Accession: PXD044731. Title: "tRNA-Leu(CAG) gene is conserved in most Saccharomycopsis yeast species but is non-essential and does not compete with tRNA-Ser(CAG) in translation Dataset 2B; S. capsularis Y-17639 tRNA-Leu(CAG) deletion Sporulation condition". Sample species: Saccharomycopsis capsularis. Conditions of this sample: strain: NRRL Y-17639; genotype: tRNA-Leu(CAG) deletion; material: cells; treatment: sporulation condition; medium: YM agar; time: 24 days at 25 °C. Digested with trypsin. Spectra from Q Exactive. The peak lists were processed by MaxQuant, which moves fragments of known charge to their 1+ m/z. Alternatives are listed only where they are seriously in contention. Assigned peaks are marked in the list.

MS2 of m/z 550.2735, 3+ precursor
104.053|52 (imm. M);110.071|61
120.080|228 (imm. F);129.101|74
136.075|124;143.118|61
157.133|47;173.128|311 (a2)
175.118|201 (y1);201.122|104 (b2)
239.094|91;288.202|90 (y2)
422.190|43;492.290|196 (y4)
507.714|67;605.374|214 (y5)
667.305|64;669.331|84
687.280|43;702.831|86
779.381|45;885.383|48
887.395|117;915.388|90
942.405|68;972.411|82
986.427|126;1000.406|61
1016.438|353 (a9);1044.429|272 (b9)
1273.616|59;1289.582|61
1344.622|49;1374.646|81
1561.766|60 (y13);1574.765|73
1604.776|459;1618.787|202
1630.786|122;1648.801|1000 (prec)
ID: SLMFLTPSELGFLR + a calcium ion in place of two protons (+37.947 Da) (site open) (40%)